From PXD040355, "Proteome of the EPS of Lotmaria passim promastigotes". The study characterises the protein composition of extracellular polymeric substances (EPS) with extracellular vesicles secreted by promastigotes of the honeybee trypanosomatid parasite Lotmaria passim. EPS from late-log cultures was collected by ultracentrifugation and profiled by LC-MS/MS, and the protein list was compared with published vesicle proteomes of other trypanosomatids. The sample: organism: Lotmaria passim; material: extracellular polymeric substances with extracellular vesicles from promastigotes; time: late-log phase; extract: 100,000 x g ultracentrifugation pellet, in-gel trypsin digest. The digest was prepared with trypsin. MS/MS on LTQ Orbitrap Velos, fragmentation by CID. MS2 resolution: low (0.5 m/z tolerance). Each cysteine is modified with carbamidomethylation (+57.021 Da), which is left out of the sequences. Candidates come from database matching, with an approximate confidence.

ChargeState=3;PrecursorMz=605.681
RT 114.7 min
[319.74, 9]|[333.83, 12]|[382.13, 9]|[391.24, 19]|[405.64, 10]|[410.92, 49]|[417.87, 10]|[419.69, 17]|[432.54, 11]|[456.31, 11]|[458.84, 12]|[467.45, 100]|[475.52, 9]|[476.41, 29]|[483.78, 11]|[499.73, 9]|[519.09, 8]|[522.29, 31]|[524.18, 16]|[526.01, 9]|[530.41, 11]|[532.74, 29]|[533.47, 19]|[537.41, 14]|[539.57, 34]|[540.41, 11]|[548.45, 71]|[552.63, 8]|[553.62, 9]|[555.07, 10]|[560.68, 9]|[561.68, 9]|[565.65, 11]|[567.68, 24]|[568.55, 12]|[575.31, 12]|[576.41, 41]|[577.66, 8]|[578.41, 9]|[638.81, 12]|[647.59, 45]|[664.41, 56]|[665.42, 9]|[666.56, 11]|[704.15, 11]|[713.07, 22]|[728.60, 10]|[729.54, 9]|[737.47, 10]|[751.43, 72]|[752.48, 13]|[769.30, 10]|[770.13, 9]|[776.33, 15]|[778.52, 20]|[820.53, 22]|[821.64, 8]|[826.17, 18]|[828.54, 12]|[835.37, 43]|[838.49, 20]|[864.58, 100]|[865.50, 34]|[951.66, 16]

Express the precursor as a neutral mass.
1814.021 Da, from (m/z − 1.00728) × 3.

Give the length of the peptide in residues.
17 residues.

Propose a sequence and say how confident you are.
{"NKVNPIATILSAAMMLK": "almost certain"}

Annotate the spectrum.
| m/z | ion |
|---|---|
| 391.24 | y3 +MLK |
| 522.29 | y4 +M |
| 664.41 | y6 +AA |
| 751.43 | y7 +S |
| 864.58 | y8 +L |
| 539.57 | y10++ +TI |
| 456.31 | b4 |
| 333.83 | b6++ +PI |
| 838.49 | b8 +AT |
| 419.69 | b8++ |
| 951.66 | b9 +I |
| 476.41 | b9++ |
| 576.41 | b11++ +LS |
| 647.59 | b13++ +AA |
| 713.07 | b14++ +M |
| 835.37 | b16++ +ML |
| 820.53 | b8-H2O |
| 410.92 | b8-H2O++ |
| 467.45 | b9-H2O++ |
| 575.31 | y11++ or y5-H2O |
| 737.47 | b7 or y14++ |
| 665.42 | y6 M+1 |
| 752.48 | y7 M+1 |
| 821.64 | b8-H2O M+1 |
| 865.50 | y8 M+1 |

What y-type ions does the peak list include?
y3, y4, y6, y7, y8 and y10.

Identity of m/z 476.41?
You are looking at b9++ at m/z 476.41, which corresponds to the first 9 residues (NKVNPIATI), charge 2+.

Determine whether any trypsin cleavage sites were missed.
Missed cleavages: 1; C-terminal to K2.

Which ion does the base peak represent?
Peak at m/z 467.45, assigned b9-H2O++: the first 9 residues (NKVNPIATI), charge 2+ after loss of water.